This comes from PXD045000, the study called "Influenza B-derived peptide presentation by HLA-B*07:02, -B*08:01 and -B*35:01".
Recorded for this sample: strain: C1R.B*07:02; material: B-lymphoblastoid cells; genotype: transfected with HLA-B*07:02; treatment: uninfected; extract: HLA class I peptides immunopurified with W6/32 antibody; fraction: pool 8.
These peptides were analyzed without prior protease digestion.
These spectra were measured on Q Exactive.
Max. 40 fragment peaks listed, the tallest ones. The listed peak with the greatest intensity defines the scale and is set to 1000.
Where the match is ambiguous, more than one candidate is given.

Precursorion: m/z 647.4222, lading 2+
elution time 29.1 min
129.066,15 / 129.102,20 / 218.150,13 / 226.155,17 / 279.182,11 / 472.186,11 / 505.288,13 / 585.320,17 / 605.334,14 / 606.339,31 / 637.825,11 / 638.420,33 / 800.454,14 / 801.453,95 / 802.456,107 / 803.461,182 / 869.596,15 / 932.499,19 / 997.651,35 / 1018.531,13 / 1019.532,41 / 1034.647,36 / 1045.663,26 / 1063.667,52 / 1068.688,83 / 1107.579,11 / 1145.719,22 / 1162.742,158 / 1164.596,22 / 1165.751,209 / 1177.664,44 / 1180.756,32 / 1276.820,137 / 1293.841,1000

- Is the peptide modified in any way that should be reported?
  No modification to report.

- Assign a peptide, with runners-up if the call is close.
  KPAQQLRKLVL [99%]

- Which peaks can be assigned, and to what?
  226.155 is b2+, 279.182 is b3-H2O+, 638.420 is precursor-H2O++, 869.596 is y7+, 997.651 is y8+, 1045.663 is b9-H2O+, 1063.667 is b9+, 1068.688 is y9+, 1145.719 is b10-NH3+, 1162.742 is b10+, 1165.751 is y10+, 1293.841 is precursor+

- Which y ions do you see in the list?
  y7, y8, y9 and y10.

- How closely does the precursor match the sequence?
  +0.5 ppm, based on a calculated m/z of 647.4219.

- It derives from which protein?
  Transformation/transcription domain-associated protein (TRRAP, Q9Y4A5), residues 84 to 94.

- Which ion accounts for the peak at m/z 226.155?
  Peak m/z 226.155 -> b2+: the first 2 residues (KP), charge 1+.